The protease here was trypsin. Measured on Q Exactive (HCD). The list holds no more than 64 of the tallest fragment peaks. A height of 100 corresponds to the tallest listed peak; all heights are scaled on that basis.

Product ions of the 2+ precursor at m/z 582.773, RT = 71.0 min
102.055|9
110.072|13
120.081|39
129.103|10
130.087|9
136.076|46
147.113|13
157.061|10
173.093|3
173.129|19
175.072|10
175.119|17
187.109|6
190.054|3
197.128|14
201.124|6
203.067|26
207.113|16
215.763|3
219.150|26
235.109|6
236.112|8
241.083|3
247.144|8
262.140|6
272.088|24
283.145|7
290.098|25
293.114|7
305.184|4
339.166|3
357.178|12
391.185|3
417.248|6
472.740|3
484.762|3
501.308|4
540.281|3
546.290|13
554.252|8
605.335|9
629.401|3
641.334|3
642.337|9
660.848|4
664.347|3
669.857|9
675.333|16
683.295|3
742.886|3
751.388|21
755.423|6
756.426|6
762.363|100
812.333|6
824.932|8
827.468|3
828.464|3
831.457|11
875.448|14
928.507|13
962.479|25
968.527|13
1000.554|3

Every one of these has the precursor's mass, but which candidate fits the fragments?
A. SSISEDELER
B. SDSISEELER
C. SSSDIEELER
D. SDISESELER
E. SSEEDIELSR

The answer is SDSISEELER, option B.

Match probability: 99%
What each peak is: 102.055 imm E | 175.072 a2 | 175.119 y1 | 203.067 b2 | 272.088 b3-18 | 290.098 b3 | 417.248 y3 | 472.740 y8-18^2 | 546.290 y4 | 675.333 y5 | 762.363 y6 | 875.448 y7 | 962.479 y8